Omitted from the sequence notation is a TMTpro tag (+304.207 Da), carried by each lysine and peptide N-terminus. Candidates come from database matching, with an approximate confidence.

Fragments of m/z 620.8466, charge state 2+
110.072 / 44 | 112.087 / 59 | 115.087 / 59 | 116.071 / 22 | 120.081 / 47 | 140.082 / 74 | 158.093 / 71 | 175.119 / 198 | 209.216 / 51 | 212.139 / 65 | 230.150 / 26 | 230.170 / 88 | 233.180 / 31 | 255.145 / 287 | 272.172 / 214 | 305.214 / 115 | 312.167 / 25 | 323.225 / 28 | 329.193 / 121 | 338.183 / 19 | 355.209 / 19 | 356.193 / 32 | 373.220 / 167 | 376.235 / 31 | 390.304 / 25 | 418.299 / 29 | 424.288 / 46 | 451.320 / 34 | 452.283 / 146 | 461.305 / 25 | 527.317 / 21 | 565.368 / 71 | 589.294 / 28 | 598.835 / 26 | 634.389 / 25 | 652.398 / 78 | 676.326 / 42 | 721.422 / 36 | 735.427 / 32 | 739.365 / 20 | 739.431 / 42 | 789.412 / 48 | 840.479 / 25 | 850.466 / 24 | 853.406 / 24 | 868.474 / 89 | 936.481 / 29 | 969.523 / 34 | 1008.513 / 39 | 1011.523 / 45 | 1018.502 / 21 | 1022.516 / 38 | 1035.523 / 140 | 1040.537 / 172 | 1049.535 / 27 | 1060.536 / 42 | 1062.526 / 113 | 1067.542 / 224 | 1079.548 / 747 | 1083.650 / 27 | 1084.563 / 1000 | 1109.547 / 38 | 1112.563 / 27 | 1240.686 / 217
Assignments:
| m/z | ion |
|---|---|
| 175.12 | y1+ +R |
| 272.17 | y2+ +P |
| 373.22 | y3+ +T |
| 589.29 | y5+ +SE |
| 676.33 | y6+ +S |
| 789.41 | y7+ +L |
| 452.28 | b1+ +F |
| 565.37 | b2+ +L |
| 652.40 | b3+ +S |
| 739.43 | b4+ +S |
| 868.47 | b5+ +E |
| 969.52 | b6+ +T |
| 158.09 | y1-NH3+ |
| 255.15 | y2-NH3+ |
| 355.21 | y3-H2O+ |
| 356.19 | y3-NH3+ |
| 634.39 | b3-H2O+ |
| 721.42 | b4-H2O+ |
| 850.47 | b5-H2O+ |
| 424.29 | a1+ |
| 840.48 | a5+ |
| 1240.69 | parent+ |
| 112.09 | immonium R-NH3 |
| 120.08 | immonium F |
| 305.21 | intact tag |
Call: FLSSETPR
Probability correct: 99%
Close rivals: none
PTMs: only the fixed ones | Mass error: +0.2 ppm | Matched intensity: 37% | Bonds covered: 7 of 7 | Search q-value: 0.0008 | Taxon: Homo sapiens | Measured neutral mass: 1239.679 Da | Order not shown by the fragments: none

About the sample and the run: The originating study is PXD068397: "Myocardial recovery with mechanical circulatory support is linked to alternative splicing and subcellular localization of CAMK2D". Sample species: Homo sapiens. Cleavage enzyme: trypsin. The experiment used Q Exactive HF-X as its mass spectrometer. Charge deconvolution was applied to those fragments whose charge was readable.